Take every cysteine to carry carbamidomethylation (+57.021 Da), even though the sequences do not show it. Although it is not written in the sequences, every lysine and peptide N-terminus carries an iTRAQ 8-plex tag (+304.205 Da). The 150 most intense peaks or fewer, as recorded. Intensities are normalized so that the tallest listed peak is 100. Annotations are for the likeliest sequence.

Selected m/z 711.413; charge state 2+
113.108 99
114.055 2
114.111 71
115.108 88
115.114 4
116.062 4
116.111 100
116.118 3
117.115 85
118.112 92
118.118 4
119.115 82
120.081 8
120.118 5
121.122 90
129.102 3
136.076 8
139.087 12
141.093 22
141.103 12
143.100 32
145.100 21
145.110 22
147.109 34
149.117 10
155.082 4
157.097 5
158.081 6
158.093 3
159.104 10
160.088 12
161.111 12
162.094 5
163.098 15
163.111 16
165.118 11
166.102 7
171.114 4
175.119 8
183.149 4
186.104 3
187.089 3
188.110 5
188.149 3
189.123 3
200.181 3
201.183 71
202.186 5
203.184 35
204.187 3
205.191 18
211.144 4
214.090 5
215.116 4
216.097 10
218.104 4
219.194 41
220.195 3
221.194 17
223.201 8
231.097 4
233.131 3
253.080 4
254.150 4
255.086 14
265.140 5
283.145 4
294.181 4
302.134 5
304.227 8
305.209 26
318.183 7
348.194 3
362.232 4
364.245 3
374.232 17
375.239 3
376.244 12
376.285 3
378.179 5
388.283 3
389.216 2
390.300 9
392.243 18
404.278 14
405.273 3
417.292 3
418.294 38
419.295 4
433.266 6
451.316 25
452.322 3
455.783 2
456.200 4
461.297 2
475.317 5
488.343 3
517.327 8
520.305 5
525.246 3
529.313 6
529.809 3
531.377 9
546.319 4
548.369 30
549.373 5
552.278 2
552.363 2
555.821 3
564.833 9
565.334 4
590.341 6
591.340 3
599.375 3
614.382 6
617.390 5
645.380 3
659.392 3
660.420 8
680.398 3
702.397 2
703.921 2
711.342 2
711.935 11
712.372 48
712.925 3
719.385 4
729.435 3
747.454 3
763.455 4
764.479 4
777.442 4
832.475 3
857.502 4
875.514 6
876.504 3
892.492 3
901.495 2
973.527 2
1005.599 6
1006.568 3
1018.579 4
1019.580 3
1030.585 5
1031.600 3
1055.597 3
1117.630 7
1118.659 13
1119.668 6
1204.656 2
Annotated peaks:
- y1+, 451.32
- y2+, 614.38
- y3+, 777.44
- y4+, 876.50
- y6+, 1030.59
- b1+, 392.24
- b3+, 546.32
- b4+, 645.38
- a1+, 364.25
- a2+, 461.30
- a4+, 617.39
- immonium Y, 136.08
- whole tag, 305.21
- reporter, 113.11
- reporter, 114.11
- reporter, 115.11
- reporter, 115.11
- reporter, 116.11
- reporter, 116.12
- reporter, 117.12
- reporter, 118.11
- reporter, 118.12
- reporter, 119.12
- reporter, 120.12
- reporter, 121.12
- y1+ isotope, 452.32
Peptide matches:
1. SPGVYYK, 90%
Modifications: only the fixed ones | Explained intensity: 45% | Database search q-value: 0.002 | Order not shown by the fragments: P2-G3

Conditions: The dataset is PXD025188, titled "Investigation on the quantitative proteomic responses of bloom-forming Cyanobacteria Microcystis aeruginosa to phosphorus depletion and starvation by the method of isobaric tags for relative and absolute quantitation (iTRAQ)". Source organism: Microcystis aeruginosa. Sample details: strain: FACHB-905; material: cells; medium: BG-11 with varied phosphorus; time: 7 days; mixed conditions: phosphorus 5.4 mg/L (2 replicates), 0.054 mg/L (3 replicates), 0 mg/L (3 replicates); fraction: SCX fraction 7. Digestion of the proteins employed trypsin. Measured on Q Exactive HF (HCD).